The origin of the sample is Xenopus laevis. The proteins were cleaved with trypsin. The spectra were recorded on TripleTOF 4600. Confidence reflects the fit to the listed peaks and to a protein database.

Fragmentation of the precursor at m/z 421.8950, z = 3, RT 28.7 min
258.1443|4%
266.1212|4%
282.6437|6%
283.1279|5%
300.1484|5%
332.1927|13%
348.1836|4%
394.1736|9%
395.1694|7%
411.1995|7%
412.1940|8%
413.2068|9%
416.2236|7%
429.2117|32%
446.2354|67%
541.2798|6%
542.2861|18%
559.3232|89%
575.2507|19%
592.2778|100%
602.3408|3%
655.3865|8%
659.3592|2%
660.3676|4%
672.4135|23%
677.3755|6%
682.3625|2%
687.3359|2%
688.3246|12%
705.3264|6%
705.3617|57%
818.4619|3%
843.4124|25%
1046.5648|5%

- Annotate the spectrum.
    592.2778 b5
  559.3232 y5
  446.2354 y4
  705.3617 b6
  429.2117 b4
  672.4135 y6
  575.2507 b5-NH3
  542.2861 y5-NH3
  332.1927 y3
  688.3246 b6-NH3
  655.3865 y6-NH3
  411.1995 b4-H2O
  416.2236 precursor-NH3+++
  258.1443 y2-NH3

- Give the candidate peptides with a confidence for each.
  KGNEYIINGQK (0.99)